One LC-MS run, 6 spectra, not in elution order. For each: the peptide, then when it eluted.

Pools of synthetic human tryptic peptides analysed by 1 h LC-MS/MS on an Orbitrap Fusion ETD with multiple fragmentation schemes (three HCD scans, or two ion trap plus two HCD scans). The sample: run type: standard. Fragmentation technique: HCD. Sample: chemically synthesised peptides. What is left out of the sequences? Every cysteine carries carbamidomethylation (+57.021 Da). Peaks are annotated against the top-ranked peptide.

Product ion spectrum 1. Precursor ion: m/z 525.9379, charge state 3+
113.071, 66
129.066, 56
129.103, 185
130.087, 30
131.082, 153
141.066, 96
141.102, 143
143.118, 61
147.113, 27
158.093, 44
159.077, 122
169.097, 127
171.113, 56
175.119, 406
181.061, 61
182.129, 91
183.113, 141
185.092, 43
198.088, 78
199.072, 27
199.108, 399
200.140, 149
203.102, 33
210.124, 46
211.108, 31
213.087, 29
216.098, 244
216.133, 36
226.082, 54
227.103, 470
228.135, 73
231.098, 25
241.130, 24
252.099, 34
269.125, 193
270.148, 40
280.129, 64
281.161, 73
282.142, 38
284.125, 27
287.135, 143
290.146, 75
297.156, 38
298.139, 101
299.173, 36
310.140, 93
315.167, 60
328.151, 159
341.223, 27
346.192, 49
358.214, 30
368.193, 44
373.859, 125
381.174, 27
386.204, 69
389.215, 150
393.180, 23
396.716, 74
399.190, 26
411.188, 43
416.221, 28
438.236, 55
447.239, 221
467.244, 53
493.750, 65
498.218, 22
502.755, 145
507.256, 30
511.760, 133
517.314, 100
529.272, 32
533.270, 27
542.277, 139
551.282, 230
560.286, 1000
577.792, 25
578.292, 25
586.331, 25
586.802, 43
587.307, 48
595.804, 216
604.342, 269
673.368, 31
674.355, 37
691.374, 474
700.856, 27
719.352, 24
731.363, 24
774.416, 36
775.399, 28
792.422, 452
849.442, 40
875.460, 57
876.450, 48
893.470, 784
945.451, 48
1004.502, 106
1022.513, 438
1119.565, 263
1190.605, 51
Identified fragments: 175.119 (y1 +R), 290.146 (y2 +D), 389.215 (y3 +V), 517.314 (y4 +K), 604.342 (y5 +S), 691.374 (y6 +S), 346.192 (y6++), 792.422 (y7 +T), 396.716 (y7++), 893.470 (y8 +T), 447.239 (y8++), 1022.513 (y9 +E), 511.760 (y9++), 1119.565 (y10 +P), 560.286 (y10++), 1190.605 (y11 +A), 595.804 (y11++), 159.077 (b2 +AS), 287.135 (b3 +Q), 386.204 (b4 +V), 158.093 (y1-NH3), 586.331 (y5-H2O), 673.368 (y6-H2O), 774.416 (y7-H2O), 775.399 (y7-NH3), 875.460 (y8-H2O), 876.450 (y8-NH3), 438.236 (y8-H2O++), 1004.502 (y9-H2O), 502.755 (y9-H2O++), 551.282 (y10-H2O++), 586.802 (y11-H2O++), 700.856 (y13-NH3++), 141.066 (b2-H2O), 269.125 (b3-H2O), 368.193 (b4-H2O), 131.082 (a2), 141.102 (internal AP-CO), 143.118 (internal VA-CO), 169.097 (internal AP), 171.113 (internal VA), 185.092 (internal TT-H2O), 198.088 (internal SQ-H2O), 199.108 (internal PE-CO), 200.140 (internal QV-CO), 203.102 (internal TT), 213.087 (internal ET-H2O), 216.098 (internal SQ), 216.133 (internal SK), 227.103 (internal PE), 228.135 (internal QV), 231.098 (internal ET), 280.129 (internal APE-H2O), 297.156 (internal SQV-H2O), 298.139 (internal APE), 299.173 (internal QVA), 310.140 (internal PET-H2O), 315.167 (internal SQV), 328.151 (internal PET), 399.190 (internal APET), 587.307 (y11-H2O++ isotope)
Top candidate: ASQVAPETTSSKVDR (confident, 99%)
Recorded at 15.6 min

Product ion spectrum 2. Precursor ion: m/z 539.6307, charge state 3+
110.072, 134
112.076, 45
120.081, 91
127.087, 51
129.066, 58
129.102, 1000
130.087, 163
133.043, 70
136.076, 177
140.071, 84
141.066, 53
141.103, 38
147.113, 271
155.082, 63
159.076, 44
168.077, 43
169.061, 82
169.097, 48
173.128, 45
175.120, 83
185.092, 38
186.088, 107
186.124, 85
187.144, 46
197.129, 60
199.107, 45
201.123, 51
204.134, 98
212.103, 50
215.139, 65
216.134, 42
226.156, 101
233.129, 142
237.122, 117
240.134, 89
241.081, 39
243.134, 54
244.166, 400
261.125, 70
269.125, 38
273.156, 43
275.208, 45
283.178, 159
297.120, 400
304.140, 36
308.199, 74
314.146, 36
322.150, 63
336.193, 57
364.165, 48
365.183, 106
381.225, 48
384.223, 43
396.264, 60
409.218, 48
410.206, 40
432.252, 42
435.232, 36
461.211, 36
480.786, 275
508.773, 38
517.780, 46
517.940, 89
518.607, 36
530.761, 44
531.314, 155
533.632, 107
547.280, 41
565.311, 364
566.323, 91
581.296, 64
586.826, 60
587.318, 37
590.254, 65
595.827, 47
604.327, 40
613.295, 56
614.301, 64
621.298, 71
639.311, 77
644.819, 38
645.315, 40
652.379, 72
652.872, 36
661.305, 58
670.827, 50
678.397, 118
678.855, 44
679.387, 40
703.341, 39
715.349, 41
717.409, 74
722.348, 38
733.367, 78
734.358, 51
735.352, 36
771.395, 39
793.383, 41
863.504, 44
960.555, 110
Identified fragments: 147.113 (y1 +K), 244.166 (y2 +P), 381.225 (y3 +H), 565.311 (y5 +PS), 678.397 (y6 +L), 863.504 (y8 +GK), 432.252 (y8++), 960.555 (y9 +P), 480.786 (y9++), 531.314 (y10++ +T), 595.827 (y11++ +E), 652.379 (y12++ +L), 186.088 (b2 +QG), 314.146 (b3 +Q), 129.102 (y1-H2O), 130.087 (y1-NH3), 226.156 (y2-H2O), 586.826 (y11-H2O++), 587.318 (y11-NH3++), 168.077 (b2-H2O), 169.061 (b2-NH3), 297.120 (b3-NH3), 409.218 (b4-H2O), 410.206 (b4-NH3), 639.311 (b6-H2O), 793.383 (b8-H2O), 517.780 (b10-H2O++), 678.855 (b13-NH3++), 533.632 (p-H2O+++), 283.178 (internal PGK), 304.140 (internal PSH-H2O), 322.150 (internal PSH), 384.223 (internal TPGK), 396.264 (internal PGKL), 435.232 (internal LPSH), 110.072 (imm H)
Top candidate: QGQLETPGKLPSHPK (confident, 99%)
Recorded at 20.4 min

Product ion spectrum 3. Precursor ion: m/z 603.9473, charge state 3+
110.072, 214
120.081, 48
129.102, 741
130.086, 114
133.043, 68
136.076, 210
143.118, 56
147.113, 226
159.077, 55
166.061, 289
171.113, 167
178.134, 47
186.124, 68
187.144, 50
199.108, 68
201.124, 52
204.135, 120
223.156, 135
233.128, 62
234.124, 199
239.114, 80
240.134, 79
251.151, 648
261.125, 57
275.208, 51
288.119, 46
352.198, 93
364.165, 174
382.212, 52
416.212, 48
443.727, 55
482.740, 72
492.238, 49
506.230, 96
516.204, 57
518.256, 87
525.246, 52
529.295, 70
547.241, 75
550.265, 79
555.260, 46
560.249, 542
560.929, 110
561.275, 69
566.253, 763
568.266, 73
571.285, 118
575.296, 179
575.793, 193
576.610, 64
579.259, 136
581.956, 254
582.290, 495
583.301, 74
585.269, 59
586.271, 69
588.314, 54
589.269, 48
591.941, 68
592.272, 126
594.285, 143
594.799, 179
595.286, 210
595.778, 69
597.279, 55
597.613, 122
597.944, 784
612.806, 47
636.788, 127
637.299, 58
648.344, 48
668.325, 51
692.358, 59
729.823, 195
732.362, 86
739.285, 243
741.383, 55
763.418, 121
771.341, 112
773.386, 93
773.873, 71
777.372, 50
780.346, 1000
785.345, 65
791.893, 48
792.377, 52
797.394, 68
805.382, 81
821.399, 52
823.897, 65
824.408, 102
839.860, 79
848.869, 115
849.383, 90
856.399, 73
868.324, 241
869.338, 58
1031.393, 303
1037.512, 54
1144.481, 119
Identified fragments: 147.113 (y1 +K), 204.135 (y2 +G), 364.165 (y3 +C), 579.259 (y5 +SQ), 739.285 (y6 +C), 868.324 (y7 +E), 1031.393 (y8 +Y), 516.204 (y8++), 1144.481 (y9 +L), 636.788 (y10++ +K), 729.823 (y12++ +GE), 780.346 (y13++ +T), 848.869 (y14++ +H), 566.253 (y14+++), 251.151 (b2 +IH), 352.198 (b3 +T), 129.102 (y1-H2O), 130.086 (y1-NH3), 186.124 (y2-H2O), 771.341 (y13-H2O++), 648.344 (b6-H2O), 223.156 (a2), 597.944 (p-H2O+++), 288.119 (internal TGE), 416.212 (internal TGEK), 110.072 (imm H), 133.043 (imm C(cam)), 136.076 (imm Y)
Top candidate: IHTGEKLYECSQCGK (confident, 99%)
Recorded at 18.1 min

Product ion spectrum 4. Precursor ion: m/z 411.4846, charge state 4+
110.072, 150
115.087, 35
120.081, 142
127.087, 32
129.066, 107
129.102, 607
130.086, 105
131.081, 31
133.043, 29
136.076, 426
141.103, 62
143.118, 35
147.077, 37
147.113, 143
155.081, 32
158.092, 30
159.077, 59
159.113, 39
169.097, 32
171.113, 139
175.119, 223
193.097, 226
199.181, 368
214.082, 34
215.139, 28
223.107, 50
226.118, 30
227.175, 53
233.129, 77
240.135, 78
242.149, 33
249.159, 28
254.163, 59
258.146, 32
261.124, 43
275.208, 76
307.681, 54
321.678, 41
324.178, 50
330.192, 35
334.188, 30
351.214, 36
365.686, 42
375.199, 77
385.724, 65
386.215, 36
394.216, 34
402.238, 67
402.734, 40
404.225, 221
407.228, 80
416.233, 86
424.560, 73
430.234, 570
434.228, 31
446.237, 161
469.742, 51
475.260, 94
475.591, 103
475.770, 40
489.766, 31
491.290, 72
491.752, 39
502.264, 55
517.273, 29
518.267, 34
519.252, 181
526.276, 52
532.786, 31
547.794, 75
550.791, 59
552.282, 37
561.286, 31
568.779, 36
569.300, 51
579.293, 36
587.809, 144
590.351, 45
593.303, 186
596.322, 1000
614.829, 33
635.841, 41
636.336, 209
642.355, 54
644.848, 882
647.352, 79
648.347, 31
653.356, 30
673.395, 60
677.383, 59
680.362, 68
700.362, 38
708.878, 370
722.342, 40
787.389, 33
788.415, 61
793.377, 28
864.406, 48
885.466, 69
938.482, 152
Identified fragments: 175.119 (y1 +R), 404.225 (y3 +QT), 519.252 (y4 +D), 647.352 (y5 +K), 324.178 (y5++), 938.482 (y8 +PGH), 469.742 (y8++), 547.794 (y9++ +R), 596.322 (y10++ +P), 644.848 (y11++ +P), 430.234 (y11+++), 680.362 (y12++ +A), 708.878 (y13++ +G), 227.175 (b2 +LL), 158.092 (y1-NH3), 386.215 (y3-H2O), 587.809 (y10-NH3++), 635.841 (y11-H2O++), 636.336 (y11-NH3++), 700.362 (y13-NH3++), 199.181 (a2), 407.228 (p-NH3++++), 127.087 (internal PG-CO), 129.066 (internal GA), 141.103 (internal AP-CO), 143.118 (internal LG-CO), 155.081 (internal PG), 169.097 (internal AP), 171.113 (internal LG), 226.118 (internal GAP), 242.149 (internal LGA), 254.163 (internal PR), 351.214 (internal PPR), 110.072 (imm H)
Top candidate: LLGAPPRPGHKDQTR (confident, 99%)
Looks chimeric with: GYTGRKPPGHFAAER (4+, m/z 411.72): 375.199 (y3), 446.237 (y4), 593.303 (y5), 787.389 (y7)
Recorded at 15.8 min

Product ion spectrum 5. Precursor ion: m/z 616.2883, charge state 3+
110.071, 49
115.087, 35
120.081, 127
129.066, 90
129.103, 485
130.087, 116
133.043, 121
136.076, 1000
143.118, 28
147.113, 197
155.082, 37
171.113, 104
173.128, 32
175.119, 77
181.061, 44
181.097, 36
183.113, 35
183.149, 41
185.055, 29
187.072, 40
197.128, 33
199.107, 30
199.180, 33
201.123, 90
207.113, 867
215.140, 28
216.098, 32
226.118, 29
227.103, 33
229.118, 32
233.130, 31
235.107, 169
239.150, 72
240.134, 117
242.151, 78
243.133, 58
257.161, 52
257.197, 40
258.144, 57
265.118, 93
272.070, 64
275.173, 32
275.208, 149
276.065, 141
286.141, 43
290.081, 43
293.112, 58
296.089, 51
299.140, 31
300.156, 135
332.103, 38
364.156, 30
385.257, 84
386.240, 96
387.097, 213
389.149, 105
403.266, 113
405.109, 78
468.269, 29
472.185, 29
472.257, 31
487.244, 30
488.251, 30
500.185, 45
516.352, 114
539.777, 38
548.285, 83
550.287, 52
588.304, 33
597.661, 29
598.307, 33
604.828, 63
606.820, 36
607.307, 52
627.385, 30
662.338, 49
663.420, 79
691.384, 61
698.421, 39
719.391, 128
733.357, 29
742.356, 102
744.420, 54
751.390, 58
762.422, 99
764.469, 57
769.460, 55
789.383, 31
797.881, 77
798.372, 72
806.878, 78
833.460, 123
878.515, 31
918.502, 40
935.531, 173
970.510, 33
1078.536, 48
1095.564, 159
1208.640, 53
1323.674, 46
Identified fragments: 147.113 (y1 +K), 275.208 (y2 +K), 403.266 (y3 +Q), 516.352 (y4 +I), 663.420 (y5 +F), 764.469 (y6 +T), 878.515 (y7 +N), 935.531 (y8 +G), 468.269 (y8++), 1095.564 (y9 +C), 548.285 (y9++), 1208.640 (y10 +L), 604.828 (y10++), 1323.674 (y11 +D), 662.338 (y11++), 742.356 (y12++ +C), 806.878 (y13++ +E), 235.107 (b2 +AY), 129.103 (y1-H2O), 130.087 (y1-NH3), 257.197 (y2-H2O), 385.257 (y3-H2O), 386.240 (y3-NH3), 918.502 (y8-NH3), 1078.536 (y9-NH3), 539.777 (y9-NH3++), 733.357 (y12-H2O++), 798.372 (y13-NH3++), 207.113 (a2), 201.123 (internal DL-CO), 216.098 (internal NT), 229.118 (internal DL), 242.151 (internal IQ), 257.161 (internal QK), 265.118 (internal YE-CO), 272.070 (internal EC-H2O), 276.065 (internal CD), 290.081 (internal EC), 293.112 (internal YE), 332.103 (internal CGN), 387.097 (internal ECD-H2O), 389.149 (internal CDL), 405.109 (internal ECD), 120.081 (imm F), 133.043 (imm C(cam)), 136.076 (imm Y)
Top candidate: AYECDLCGNTFIQKK (confident, 99%)
Recorded at 30.1 min

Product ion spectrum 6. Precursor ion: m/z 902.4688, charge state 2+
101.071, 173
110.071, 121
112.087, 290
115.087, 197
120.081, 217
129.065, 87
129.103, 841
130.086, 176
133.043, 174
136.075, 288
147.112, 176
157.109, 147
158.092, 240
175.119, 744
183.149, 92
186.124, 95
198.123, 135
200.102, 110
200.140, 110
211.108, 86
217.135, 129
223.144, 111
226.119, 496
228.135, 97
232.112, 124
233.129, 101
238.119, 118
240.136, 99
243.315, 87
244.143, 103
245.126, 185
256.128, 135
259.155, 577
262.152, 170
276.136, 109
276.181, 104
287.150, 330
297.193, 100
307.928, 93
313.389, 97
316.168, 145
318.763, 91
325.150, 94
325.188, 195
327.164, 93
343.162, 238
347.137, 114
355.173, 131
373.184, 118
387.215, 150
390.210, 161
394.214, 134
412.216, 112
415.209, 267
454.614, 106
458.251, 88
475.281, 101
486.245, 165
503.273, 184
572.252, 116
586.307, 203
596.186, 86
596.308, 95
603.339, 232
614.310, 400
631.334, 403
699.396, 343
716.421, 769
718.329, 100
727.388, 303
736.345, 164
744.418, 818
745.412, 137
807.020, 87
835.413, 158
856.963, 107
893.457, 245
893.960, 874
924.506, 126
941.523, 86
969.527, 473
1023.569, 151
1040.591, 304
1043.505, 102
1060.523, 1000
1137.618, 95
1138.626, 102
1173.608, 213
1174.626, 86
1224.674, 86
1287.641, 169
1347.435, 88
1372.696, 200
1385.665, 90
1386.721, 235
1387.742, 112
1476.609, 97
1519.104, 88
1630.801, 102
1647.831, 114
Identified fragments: 175.119 (y1 +R), 262.152 (y2 +S), 390.210 (y3 +Q), 736.345 (y6 +SCV), 835.413 (y7 +V), 1060.523 (y9 +PQ), 1173.608 (y10 +L), 1372.696 (y12 +AQ), 1647.831 (y14 +FQ), 503.273 (b4), 631.334 (b5 +Q), 744.418 (b6 +L), 969.527 (b8 +PQ), 157.109 (y1-H2O), 158.092 (y1-NH3), 244.143 (y2-H2O), 245.126 (y2-NH3), 373.184 (y3-NH3), 718.329 (y6-H2O), 1043.505 (y9-NH3), 1630.801 (y14-NH3), 287.150 (b2-NH3), 415.209 (b3-NH3), 486.245 (b4-NH3), 614.310 (b5-NH3), 727.388 (b6-NH3), 1137.618 (b10-H2O), 276.181 (a2), 475.281 (a4), 603.339 (a5), 716.421 (a6), 893.457 (p-H2O++), 893.960 (p-NH3++), 198.123 (internal PQ-CO), 200.102 (internal QA), 200.140 (internal QV-CO), 226.119 (internal PQ), 228.135 (internal QV), 276.136 (internal FQ), 325.188 (internal PQV), 347.137 (internal VSC), 572.252 (internal PQVSC), 101.071 (imm Q), 112.087 (imm R-NH3), 120.081 (imm F), 133.043 (imm C(cam)), 1138.626 (b10-H2O isotope)
Top candidate: RFQAQLPQVSCVQSR (confident, 99%)
Recorded at 31.8 min